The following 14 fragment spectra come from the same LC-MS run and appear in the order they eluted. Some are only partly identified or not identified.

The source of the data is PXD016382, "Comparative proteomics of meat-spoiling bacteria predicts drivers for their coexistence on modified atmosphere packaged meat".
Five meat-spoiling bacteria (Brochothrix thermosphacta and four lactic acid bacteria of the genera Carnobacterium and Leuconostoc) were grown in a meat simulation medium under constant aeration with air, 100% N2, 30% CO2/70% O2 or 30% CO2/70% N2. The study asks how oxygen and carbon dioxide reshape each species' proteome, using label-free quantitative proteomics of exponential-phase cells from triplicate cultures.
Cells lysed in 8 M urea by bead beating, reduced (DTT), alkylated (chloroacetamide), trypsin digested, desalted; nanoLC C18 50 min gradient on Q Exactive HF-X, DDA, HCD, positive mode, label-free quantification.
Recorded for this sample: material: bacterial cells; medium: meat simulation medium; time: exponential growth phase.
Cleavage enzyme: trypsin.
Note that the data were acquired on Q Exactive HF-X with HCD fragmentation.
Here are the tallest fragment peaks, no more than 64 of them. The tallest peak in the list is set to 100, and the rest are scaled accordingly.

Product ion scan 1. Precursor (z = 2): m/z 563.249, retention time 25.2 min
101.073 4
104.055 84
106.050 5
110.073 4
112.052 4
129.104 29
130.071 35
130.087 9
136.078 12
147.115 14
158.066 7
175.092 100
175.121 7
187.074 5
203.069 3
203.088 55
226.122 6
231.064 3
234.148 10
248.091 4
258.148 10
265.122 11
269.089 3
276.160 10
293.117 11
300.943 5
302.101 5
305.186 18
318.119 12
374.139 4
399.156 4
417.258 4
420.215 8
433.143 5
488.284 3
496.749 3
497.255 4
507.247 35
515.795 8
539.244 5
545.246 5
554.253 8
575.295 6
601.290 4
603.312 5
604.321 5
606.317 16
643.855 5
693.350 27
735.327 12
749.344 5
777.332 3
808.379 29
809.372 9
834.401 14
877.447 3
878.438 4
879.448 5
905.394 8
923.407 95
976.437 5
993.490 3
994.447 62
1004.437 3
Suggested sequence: MADN[Deamidated]SVSDASK - very strong
Molecular formula: C43H72N12O21S | Backbone bonds with an ion: 10 of 10 | Neutral mass: 1124.483 Da
Explained peaks: {"y1": 147.115, "y2": 234.148, "y3": 305.186, "y4": 420.215, "y5": 507.247, "y6": 606.317, "y7": 693.350, "y8": 808.379, "y9": 923.407, "y10": 994.447, "b2": 203.088, "b3": 318.119, "b4": 433.143, "y1-H2O": 129.104, "y1-NH3": 130.087, "y9-H2O": 905.394, "y10-H2O": 976.437, "a2": 175.092, "internal-AD": 187.074, "internal-N[Deamidated]S": 203.069, "internal-DN[Deamidated]": 231.064, "internal-ADN[Deamidated]": 302.101, "imm(M)": 104.055}

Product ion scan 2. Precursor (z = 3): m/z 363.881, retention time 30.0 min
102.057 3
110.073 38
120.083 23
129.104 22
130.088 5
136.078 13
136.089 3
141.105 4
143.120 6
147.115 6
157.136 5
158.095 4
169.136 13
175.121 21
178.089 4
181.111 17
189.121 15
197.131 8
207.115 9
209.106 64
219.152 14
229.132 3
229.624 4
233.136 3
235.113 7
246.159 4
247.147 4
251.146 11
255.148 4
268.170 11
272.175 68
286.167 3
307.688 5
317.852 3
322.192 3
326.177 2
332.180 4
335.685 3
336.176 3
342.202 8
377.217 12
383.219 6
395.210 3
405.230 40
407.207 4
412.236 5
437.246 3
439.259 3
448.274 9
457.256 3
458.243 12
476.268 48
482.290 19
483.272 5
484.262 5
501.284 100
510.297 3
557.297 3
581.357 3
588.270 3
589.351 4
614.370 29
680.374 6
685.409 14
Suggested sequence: HAPVALATT[Dehydrated]AR - weak / HAPVALAT[Dehydrated]TAR - weak
Too few site-determining ions to place the modification firmly.
Neutral mass: 1088.621 Da
Explained peaks (best match): {"y1": 175.121, "y2": 246.159, "y5": 501.284, "y5^2+": 251.146, "y6": 614.370, "y6^2+": 307.688, "y7": 685.409, "b2": 209.106, "b4": 405.230, "b5": 476.268, "b6": 589.351, "y1-NH3": 158.095, "y2-NH3": 229.132, "y4-H2O": 412.236, "y4-NH3^2+": 207.115, "y5-H2O": 483.272, "y5-NH3": 484.262, "a2": 181.111, "a5": 448.274, "internal-PV-CO": 169.136, "internal-PV": 197.131, "internal-APV": 268.170, "imm(H)": 110.073}

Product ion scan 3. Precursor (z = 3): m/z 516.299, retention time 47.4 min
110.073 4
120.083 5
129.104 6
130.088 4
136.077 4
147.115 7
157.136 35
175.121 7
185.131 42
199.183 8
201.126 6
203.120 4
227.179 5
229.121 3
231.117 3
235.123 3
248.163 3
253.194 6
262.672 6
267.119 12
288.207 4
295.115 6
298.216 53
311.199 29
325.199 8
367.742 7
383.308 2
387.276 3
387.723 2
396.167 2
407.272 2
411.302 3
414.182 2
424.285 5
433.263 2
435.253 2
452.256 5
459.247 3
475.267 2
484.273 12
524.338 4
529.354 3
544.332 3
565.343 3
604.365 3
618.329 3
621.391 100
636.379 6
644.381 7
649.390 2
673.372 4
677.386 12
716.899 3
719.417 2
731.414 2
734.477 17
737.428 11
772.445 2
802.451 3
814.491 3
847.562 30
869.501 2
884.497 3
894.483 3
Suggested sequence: LYRPFPVEHFLK picked at isotope +1 - strong
Molecular formula: C77H112N18O16 | Backbone bonds with an ion: 8 of 11 | Neutral mass: 1545.875 Da (M+1 peak)
Explained peaks: {"y1": 147.115, "y3": 407.272, "y4": 544.332, "y5": 673.372, "y6": 772.445, "y7": 869.501, "y7^2+": 435.253, "y11^2+": 716.899, "b3": 433.263, "b5": 677.386, "b6^2+": 387.723, "y1-H2O": 129.104, "y1-NH3": 130.088, "a5": 649.390, "imm(H)": 110.073, "imm(F)": 120.083, "imm(Y)": 136.077}

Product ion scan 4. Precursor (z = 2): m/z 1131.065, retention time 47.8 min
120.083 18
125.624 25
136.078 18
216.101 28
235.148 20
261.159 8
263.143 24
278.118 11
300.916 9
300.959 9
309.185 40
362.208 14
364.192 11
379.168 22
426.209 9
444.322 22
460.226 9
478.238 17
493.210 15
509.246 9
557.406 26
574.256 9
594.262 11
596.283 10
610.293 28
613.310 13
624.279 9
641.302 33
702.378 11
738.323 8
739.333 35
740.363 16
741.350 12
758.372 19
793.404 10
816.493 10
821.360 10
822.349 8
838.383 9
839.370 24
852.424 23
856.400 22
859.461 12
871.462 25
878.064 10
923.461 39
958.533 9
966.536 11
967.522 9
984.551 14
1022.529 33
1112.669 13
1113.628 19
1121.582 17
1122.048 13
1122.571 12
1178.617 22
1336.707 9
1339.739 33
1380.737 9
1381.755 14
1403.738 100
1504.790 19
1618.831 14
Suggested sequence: YVTNYNTPQGVVALETM[Oxidation]TNK picked at isotope +2 - very strong
Molecular formula: C98H155N25O34S | Backbone bonds with an ion: 15 of 19 | Neutral mass: 2260.115 Da (M+2 peak)
Explained peaks: {"y2": 261.159, "y3": 362.208, "y4": 509.246, "y5": 610.293, "y6": 739.333, "y7": 852.424, "y8": 923.461, "y9": 1022.529, "y11": 1178.617, "y13": 1403.738, "y13^2+": 702.378, "y14": 1504.790, "y15": 1618.831, "b2": 263.143, "b3": 364.192, "b4": 478.238, "b5": 641.302, "b7": 856.400, "y8-CH4SO": 859.461, "y9-CH4SO": 958.533, "y13-CH4SO": 1339.739, "b4-H2O": 460.226, "b5-NH3": 624.279, "b6-NH3": 738.323, "b7-H2O": 838.383, "b7-NH3": 839.370, "a2": 235.148, "a5": 613.310, "internal-TN": 216.101, "internal-NY": 278.118, "internal-TNY": 379.168, "internal-TNYN": 493.210, "imm(Y)": 136.078}

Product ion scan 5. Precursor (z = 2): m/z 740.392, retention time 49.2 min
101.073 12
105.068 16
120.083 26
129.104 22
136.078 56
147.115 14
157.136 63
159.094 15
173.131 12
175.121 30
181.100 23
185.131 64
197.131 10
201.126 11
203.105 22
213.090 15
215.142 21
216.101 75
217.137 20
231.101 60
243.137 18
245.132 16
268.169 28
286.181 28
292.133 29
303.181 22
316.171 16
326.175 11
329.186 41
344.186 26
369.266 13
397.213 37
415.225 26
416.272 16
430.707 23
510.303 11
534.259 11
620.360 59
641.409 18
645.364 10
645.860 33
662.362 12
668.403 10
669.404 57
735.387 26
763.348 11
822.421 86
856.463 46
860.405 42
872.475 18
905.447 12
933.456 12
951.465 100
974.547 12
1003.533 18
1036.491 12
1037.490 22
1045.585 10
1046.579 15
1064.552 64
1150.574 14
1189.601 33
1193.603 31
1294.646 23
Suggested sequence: ALTELESDGFIQR picked at isotope +1 - very strong
Molecular formula: C64H103N17O23 | Backbone bonds with an ion: 10 of 12 | Neutral mass: 1478.769 Da (M+1 peak)
Explained peaks: {"y1": 175.121, "y2": 303.181, "y3": 416.272, "y5": 620.360, "y6": 735.387, "y7": 822.421, "y8": 951.465, "y9": 1064.552, "y10": 1193.603, "y11": 1294.646, "b2": 185.131, "b3": 286.181, "b4": 415.225, "y8-H2O": 933.456, "b3-H2O": 268.169, "b4-H2O": 397.213, "b5-H2O": 510.303, "a2": 157.136, "internal-LT-H2O": 197.131, "internal-TE-CO": 203.105, "internal-TE-H2O": 213.090, "internal-LT": 215.142, "internal-TE": 231.101, "internal-EL": 243.137, "internal-LTE-H2O": 326.175, "internal-LTE": 344.186, "imm(Q)": 101.073, "imm(F)": 120.083}

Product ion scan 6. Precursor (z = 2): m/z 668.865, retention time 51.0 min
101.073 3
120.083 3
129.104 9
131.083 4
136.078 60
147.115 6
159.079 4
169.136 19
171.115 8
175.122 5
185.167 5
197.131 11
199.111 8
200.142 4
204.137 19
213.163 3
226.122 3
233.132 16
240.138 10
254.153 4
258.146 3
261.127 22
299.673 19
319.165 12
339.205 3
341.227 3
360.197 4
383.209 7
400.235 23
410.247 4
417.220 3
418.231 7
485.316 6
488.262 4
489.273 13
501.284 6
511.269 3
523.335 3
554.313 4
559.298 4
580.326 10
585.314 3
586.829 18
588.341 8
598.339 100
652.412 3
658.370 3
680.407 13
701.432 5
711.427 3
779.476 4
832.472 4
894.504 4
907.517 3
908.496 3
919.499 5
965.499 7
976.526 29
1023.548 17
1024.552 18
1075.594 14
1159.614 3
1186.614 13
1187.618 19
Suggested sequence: YPVGSMLVAVDGK picked at isotope +1 - very strong
Molecular formula: C60H98N14O18S | Backbone bonds with an ion: 12 of 12 | Neutral mass: 1335.715 Da (M+1 peak)
Explained peaks: {"y1": 147.115, "y2": 204.137, "y3": 319.165, "y4": 418.231, "y5": 489.273, "y6": 588.341, "y7": 701.432, "y8": 832.472, "y9": 919.499, "y10": 976.526, "y11": 1075.594, "y12^2+": 586.829, "b2": 261.127, "b3": 360.197, "b4": 417.220, "y1-H2O": 129.104, "a2": 233.132, "internal-PVG": 254.153, "internal-PVGSML": 585.314, "imm(Y)": 136.078}

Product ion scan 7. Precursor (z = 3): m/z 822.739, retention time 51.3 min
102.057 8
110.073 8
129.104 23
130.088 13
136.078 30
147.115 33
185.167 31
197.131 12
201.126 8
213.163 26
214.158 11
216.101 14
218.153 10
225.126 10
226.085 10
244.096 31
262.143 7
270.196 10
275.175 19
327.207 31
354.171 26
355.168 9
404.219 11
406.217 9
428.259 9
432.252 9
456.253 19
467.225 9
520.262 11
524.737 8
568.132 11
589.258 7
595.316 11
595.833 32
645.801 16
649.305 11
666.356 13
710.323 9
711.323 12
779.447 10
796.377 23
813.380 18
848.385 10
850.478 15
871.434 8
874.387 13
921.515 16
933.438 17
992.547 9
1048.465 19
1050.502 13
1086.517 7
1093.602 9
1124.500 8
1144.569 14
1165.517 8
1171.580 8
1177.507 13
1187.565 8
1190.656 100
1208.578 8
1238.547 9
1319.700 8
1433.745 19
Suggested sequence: RLPGFWGGSADLSASNNTMVAGEK picked at isotope +1 - moderate
Neutral mass: 2465.195 Da (M+1 peak)
Explained peaks: {"y1": 147.115, "y4": 404.219, "y10": 1050.502, "y12": 1208.578, "b2": 270.196, "b11": 1144.569, "y1-H2O": 129.104, "y1-NH3": 130.088, "imm(E)": 102.057}

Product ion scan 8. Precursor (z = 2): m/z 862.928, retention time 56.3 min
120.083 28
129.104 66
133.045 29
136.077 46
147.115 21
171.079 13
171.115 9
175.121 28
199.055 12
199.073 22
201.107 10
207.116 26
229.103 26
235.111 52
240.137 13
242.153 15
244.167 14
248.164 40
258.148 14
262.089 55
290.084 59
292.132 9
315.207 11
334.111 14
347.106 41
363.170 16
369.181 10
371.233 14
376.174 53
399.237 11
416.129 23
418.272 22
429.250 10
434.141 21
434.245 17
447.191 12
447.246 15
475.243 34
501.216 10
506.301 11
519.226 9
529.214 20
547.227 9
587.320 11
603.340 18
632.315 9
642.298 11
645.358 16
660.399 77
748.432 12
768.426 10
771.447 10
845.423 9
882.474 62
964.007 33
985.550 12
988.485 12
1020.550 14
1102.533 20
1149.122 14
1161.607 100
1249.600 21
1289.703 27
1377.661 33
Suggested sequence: YAIGAFNTN[Ammonia-loss]NLEWTK - very weak / YAIGAFNTNN[Ammonia-loss]LEWTK - very weak
Too few site-determining ions to place the modification firmly.
Neutral mass: 1723.841 Da
Explained peaks (best match): {"y1": 147.115, "y2": 248.164, "y3": 434.245, "y8": 988.485, "y9": 1102.533, "y10": 1249.600, "y12": 1377.661, "b2": 235.111, "y1-H2O": 129.104, "a2": 207.116, "internal-AIG": 242.153, "internal-FNT": 363.170, "imm(F)": 120.083, "imm(Y)": 136.077}

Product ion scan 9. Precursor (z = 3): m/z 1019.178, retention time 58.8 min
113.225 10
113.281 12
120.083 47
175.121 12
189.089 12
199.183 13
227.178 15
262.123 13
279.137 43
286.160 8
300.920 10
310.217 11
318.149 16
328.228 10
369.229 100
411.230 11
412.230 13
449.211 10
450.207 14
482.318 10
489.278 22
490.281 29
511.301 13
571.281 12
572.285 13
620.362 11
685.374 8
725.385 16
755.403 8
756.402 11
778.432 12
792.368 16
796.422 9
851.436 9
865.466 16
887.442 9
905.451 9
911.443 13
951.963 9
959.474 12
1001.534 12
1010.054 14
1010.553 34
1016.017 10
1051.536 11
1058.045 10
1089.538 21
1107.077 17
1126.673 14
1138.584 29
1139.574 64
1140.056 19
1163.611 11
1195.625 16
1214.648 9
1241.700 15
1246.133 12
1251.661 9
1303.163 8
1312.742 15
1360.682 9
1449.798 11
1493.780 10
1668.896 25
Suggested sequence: STFNNTIVM[Oxidation]ITDAHGNAISWSSAGALGFR picked at isotope +1 - strong
Molecular formula: C133H204N38O43S | Backbone bonds with an ion: 16 of 28 | Neutral mass: 3054.512 Da (M+1 peak)
Explained peaks: {"y1": 175.121, "y6": 620.362, "y8": 778.432, "y9": 865.466, "y10": 1051.536, "y11": 1138.584, "y12": 1251.661, "y15": 1493.780, "y17^2+": 851.436, "y19^2+": 959.474, "y20^2+": 1016.017, "y21^2+": 1089.538, "y23^2+": 1195.625, "y24^2+": 1246.133, "y25^2+": 1303.163, "b2": 189.089, "b4": 450.207, "y23-CH4SO^2+": 1163.611, "b3-H2O": 318.149, "imm(F)": 120.083}

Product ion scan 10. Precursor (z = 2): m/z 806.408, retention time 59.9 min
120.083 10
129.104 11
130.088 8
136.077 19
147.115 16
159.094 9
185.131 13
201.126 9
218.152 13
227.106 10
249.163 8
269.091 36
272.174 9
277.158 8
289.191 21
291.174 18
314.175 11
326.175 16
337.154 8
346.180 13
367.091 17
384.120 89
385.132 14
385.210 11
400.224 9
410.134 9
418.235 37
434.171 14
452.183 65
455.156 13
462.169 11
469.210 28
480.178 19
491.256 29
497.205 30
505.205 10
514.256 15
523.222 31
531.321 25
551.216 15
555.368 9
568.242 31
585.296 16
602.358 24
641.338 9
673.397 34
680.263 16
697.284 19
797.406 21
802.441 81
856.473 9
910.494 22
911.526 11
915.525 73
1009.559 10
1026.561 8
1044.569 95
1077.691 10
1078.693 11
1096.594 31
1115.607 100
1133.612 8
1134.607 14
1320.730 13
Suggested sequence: D[Dehydrated]GNDLAEIEAAIEAAK - moderate / DGND[Dehydrated]LAEIEAAIEAAK - very weak
Too few site-determining ions to place the modification firmly.
Neutral mass: 1610.801 Da
Explained peaks (best match): {"y1": 147.115, "y2": 218.152, "y3": 289.191, "y4": 418.235, "y5": 531.321, "y6": 602.358, "y7": 673.397, "y8": 802.441, "y9": 915.525, "y10": 1044.569, "y11": 1115.607, "b3": 269.091, "b4": 384.120, "b5": 497.205, "b6": 568.242, "b7": 697.284, "y1-H2O": 129.104, "y1-NH3": 130.088, "y2-NH3": 201.126, "y4-H2O": 400.224, "y10-H2O": 1026.561, "b4-NH3": 367.091, "b5-NH3": 480.178, "b6-NH3": 551.216, "b7-NH3": 680.263, "a5": 469.210, "parent-H2O^2+": 797.406, "internal-LA": 185.131, "internal-LAE": 314.175, "internal-IEAA": 385.210}

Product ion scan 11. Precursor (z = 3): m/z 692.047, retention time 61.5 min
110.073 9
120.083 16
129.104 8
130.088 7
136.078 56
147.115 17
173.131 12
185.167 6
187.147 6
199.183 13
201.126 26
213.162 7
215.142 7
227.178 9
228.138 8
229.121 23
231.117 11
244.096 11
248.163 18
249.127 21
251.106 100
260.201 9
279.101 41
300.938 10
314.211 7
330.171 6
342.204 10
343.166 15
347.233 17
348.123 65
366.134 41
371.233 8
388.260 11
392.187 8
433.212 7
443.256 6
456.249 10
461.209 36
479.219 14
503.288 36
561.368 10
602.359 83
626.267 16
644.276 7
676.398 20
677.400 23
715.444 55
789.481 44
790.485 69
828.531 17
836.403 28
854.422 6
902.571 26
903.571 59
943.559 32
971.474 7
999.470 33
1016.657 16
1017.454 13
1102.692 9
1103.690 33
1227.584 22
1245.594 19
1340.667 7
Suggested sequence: EFTEHPLYIDLLVDQIK picked at isotope +1 - very strong
Molecular formula: C97H149N21O29 | Backbone bonds with an ion: 10 of 16 | Neutral mass: 2073.119 Da (M+1 peak)
Explained peaks: {"y1": 147.115, "y2": 260.201, "y3": 388.260, "y4": 503.288, "y5": 602.359, "y6": 715.444, "y7": 828.531, "y8": 943.559, "b5": 644.276, "b7": 854.422, "b10": 1245.594, "y1-H2O": 129.104, "y1-NH3": 130.088, "y3-NH3": 371.233, "b5-H2O": 626.267, "b7-H2O": 836.403, "b8-H2O": 999.470, "b10-H2O": 1227.584, "b11-H2O": 1340.667, "a2": 249.127, "internal-IDL": 342.204, "internal-VDQ": 343.166, "internal-YID": 392.187, "internal-LVDQ": 456.249, "imm(H)": 110.073, "imm(F)": 120.083, "imm(Y)": 136.078}

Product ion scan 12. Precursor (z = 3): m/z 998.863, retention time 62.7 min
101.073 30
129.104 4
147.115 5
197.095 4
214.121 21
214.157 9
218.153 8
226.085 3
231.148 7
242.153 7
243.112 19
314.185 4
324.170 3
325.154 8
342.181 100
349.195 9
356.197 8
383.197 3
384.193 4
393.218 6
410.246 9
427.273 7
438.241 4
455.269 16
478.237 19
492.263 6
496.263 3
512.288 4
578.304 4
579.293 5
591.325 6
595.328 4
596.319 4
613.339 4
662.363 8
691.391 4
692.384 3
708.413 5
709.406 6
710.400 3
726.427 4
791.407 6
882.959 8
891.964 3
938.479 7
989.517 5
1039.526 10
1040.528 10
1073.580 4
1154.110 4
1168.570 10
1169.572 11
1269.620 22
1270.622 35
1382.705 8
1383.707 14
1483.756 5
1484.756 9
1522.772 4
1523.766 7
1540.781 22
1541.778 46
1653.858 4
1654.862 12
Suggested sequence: VGVSTGSVFSVLSFDTVTHPDTAGMVAAIK picked at isotope +1 - very weak
Neutral mass: 2993.567 Da (M+1 peak)
Explained peaks: {"y1": 147.115, "y11": 1073.580, "y22^2+": 1154.110, "a2": 129.104}

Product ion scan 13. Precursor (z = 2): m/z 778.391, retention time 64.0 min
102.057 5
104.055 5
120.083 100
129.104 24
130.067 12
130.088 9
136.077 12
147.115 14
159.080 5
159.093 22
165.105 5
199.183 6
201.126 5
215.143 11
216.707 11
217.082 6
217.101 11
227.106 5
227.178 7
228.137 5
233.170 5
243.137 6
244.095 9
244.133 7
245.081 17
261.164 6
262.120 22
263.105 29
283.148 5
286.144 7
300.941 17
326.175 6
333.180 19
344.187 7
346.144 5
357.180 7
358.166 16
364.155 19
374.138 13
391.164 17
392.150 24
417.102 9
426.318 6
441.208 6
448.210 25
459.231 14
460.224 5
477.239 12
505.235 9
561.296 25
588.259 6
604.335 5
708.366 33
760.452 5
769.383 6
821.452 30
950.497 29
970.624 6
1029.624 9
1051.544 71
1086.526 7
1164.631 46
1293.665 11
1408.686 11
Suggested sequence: FN[Deamidated]ELTELFLDADK - very strong
Molecular formula: C71H106N14O25 | Backbone bonds with an ion: 11 of 12 | Neutral mass: 1554.767 Da
Explained peaks: {"y1": 147.115, "y3": 333.180, "y4": 448.210, "y5": 561.296, "y6": 708.366, "y7": 821.452, "y8": 950.497, "y9": 1051.544, "y10": 1164.631, "y11": 1293.665, "y12": 1408.686, "b2": 263.105, "b3": 392.150, "b4": 505.235, "y1-H2O": 129.104, "y1-NH3": 130.088, "y2-H2O": 244.133, "b3-H2O": 374.138, "a3": 364.155, "a4": 477.239, "parent-H2O^2+": 769.383, "internal-LT": 215.143, "internal-EL": 243.137, "internal-N[Deamidated]E": 245.081, "internal-LF": 261.164, "internal-ELT-H2O": 326.175, "internal-ELT": 344.187, "internal-N[Deamidated]EL": 358.166, "imm(E)": 102.057, "imm(F)": 120.083}

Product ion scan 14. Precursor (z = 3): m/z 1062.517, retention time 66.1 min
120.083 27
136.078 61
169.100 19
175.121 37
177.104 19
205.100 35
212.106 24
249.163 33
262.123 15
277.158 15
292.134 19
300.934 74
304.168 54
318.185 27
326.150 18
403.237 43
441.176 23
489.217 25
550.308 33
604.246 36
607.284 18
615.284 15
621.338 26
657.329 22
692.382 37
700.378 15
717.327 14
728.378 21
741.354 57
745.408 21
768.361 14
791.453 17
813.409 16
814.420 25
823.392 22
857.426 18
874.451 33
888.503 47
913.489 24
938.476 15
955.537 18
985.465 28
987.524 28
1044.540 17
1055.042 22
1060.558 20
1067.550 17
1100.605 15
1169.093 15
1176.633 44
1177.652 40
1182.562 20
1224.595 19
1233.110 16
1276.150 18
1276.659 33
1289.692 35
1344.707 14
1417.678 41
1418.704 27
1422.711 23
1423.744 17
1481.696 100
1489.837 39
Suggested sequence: GFVVDNIEIIDPNNYPAMDEM[Oxidation]VAAFVER picked at isotope +1 - moderate
Neutral mass: 3184.529 Da (M+1 peak)
Explained peaks: {"y1": 175.121, "y4": 550.308, "y5": 621.338, "y6": 692.382, "y7": 791.453, "y8": 938.476, "y9": 1067.550, "y10": 1182.562, "y13": 1481.696, "y13^2+": 741.354, "y17^2+": 985.465, "b2": 205.100, "b3": 304.168, "b4": 403.237, "b7": 745.408, "b8": 874.451, "b9": 987.524, "b10": 1100.605, "b6-NH3": 615.284, "b7-NH3": 728.378, "b8-NH3": 857.426, "a2": 177.104, "internal-AFV": 318.185, "internal-PNN": 326.150, "internal-DPNN": 441.176, "internal-PNNY": 489.217, "imm(F)": 120.083, "imm(Y)": 136.078}